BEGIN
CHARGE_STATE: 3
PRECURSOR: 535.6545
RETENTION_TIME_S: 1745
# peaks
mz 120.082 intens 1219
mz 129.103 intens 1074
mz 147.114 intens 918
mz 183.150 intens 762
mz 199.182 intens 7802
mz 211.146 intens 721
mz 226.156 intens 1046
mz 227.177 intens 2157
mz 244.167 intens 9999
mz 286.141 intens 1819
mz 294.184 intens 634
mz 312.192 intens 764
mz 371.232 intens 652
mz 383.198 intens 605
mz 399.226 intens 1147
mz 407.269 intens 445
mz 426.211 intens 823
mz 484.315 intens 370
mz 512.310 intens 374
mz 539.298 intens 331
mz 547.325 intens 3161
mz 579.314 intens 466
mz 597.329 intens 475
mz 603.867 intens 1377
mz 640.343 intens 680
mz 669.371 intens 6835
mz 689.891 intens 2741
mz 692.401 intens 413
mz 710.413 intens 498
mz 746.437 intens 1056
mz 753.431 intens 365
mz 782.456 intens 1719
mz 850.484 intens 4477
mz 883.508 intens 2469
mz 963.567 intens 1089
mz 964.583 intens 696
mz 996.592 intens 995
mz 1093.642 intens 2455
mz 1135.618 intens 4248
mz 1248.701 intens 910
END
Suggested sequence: LLGDLPLTLPGRDPK
Assignment confidence: confident
Mods: none
Elemental formula: C73H125N19O21
Calculated monoisotopic mass: 1603.9297 Da
Matched intensity: 76%
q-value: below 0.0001
Protein match: DegT/DnrJ/EryC1/StrS aminotransferase family (DEACI_0259, A0A8S0VVJ4)
Residues the ladder does not order: G3-D4, P10-D13
Ions assigned: y1+ 147.114, y2+ 244.167, y6+ 669.371, y7+ 782.456, y8+ 883.508, y9+ 996.592, y10+ 1093.642, y10++ 547.325, y11++ 603.867, y13++ 689.891, y14++ 746.437, b2+ 227.177, b4+ 399.226, b5+ 512.310, y1-H2O+ 129.103, y2-H2O+ 226.156, a2+ 199.182, a4+ 371.232, a5+ 484.315, internal-LP-CO 183.150, internal-LP 211.146, internal-LGD 286.141, internal-PLT-H2O 294.184, internal-PLT 312.192, internal-PGRD 426.211

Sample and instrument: Taxon: Acididesulfobacillus acetoxydans. Conditions of this sample: strain: DSM 29876; material: cells; medium: anoxic basal medium with glycerol and yeast extract; time: mid-exponential phase; treatment: nitrate as electron acceptor (20 mM nitrate). The digesting enzyme was trypsin. The instrument in this experiment was Orbitrap Exploris 480; ions were fragmented by HCD.